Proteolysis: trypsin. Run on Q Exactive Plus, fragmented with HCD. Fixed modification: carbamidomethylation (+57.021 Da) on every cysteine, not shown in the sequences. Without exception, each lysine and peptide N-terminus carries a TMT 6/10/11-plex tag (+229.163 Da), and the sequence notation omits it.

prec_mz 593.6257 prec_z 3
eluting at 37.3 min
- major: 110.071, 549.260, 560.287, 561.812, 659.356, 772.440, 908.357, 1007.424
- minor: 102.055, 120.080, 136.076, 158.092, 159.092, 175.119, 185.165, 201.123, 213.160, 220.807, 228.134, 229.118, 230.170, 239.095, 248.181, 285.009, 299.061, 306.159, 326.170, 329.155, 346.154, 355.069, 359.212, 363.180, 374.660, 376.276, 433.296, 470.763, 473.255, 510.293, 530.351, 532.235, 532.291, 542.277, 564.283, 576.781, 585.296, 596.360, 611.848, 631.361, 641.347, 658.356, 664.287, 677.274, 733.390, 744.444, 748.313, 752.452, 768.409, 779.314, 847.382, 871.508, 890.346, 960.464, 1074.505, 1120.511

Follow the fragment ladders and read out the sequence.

Given a precursor m/z of 593.6257 and a charge of 3+, the neutral mass equals 1777.855 Da.

y ladder (C-terminus first), start = water + proton (19.018):
y1 175.119: +156.101 = R
y2 306.159: +131.040 = M
y3 363.180: +57.021 = G
y4 549.260: +186.080 = W
y5 664.287: +115.027 = D
y6 779.314: +115.027 = D
y7 908.357: +129.043 = E
y8 1007.424: +99.067 = V
y9 1120.511: +113.087 = L/I
Whole peptide (MH+) minus the last y ion: 658.35 = an unassigned stretch

b ions in order from the N-terminus, measured from a proton (1.007):
b1 359.212: +358.205 = E with the terminal +229.16
b? 473.255: +114.043 = a gap consistent with N, or G + G
b? 560.287: +87.032 = S
b? 659.356: +99.069 = V
b? 772.440: +113.084 = L/I
b? 871.508: +99.068 = V

From these steps alone: E[114.043 Da]SVLVEDDWGMR. L is written for L/I.

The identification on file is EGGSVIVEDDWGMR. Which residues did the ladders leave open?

114.043 = GG (calculated 114.043)
Peptide mass: 1777.851 Da (calculated).

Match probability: 0.99
Labelled peaks:
659.36	b(5)
560.29	b(4)
772.44	b(6)
549.26	y(4)
908.36	y(7)
1007.42	y(8)
631.36	a(5)
779.31	y(6)
175.12	y(1)
664.29	y(5)
363.18	y(3)
542.28	b(4)-H2O
159.09	imm W
185.17	internal VI-CO
230.17	whole tag
201.12	internal VE-CO
229.12	internal VE
641.35	b(5)-H2O
532.29	a(4)
890.35	y(7)-H2O
213.16	internal VI
359.21	b(1)
102.06	imm E
158.09	y(1)-NH3
473.26	b(3)
871.51	b(7)
306.16	y(2)
744.44	a(6)
1120.51	y(9)
346.15	y(3)-NH3
532.24	y(4)-NH3